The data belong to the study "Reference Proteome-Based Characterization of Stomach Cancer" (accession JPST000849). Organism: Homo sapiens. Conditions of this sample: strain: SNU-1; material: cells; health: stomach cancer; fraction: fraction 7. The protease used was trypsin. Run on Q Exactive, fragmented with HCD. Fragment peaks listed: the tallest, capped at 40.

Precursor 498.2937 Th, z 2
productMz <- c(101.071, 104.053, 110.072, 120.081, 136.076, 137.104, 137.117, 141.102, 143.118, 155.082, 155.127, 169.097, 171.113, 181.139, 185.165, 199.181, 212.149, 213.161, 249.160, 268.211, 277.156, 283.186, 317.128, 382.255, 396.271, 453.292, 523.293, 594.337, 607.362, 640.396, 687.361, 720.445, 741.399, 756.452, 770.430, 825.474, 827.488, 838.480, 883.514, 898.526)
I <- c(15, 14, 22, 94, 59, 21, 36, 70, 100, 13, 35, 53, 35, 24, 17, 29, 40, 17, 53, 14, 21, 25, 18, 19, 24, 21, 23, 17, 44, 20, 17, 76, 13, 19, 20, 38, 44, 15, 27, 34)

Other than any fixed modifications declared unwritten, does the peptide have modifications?
Yes: a heavy SILAC label on K10.

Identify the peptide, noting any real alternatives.
AVNAMILAGK(+8) 0.99

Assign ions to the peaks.
104.053,imm(M)
137.117,y1-H2O
143.118,a2
155.127,y1
171.113,b2
212.149,y2
283.186,y3
317.128,internal NAM
396.271,y4
640.396,y6
825.474,y8

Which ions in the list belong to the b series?
b2.

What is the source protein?
BAR/IMD domain-containing adapter protein 2-like 1 (BAIAP2L1, Q9UHR4), residues 40 to 49.

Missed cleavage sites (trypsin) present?
Count: 0.